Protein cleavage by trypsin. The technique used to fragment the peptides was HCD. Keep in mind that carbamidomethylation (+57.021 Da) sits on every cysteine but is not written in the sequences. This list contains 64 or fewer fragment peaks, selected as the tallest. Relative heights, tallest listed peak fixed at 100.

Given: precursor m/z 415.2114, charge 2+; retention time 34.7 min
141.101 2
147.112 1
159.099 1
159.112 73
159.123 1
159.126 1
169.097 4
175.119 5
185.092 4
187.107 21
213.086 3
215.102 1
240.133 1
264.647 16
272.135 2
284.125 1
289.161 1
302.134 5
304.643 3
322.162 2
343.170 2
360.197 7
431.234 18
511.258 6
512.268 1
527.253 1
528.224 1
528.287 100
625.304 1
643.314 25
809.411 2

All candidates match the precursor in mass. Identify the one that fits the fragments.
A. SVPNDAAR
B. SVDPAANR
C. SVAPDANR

The answer is B. In terms of matched b and y ions, the counts are 4 for A, 10 for B and 6 for C.

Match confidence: secure
Ions assigned: a2+ at 159.112; b2-H2O+ at 169.097; y1+ at 175.119; int DP-CO at 185.092; b2+ at 187.107; int DP at 213.086; int VD at 215.102; int PAA at 240.133; y5++ at 264.647; y2-NH3+ at 272.135; b3-H2O+ at 284.125; y2+ at 289.161; b3+ at 302.134; y6++ at 322.162; y3-NH3+ at 343.170; y3+ at 360.197; y4+ at 431.234; y5-NH3+ at 511.258; y5+ at 528.287; y6-H2O+ at 625.304; y6+ at 643.314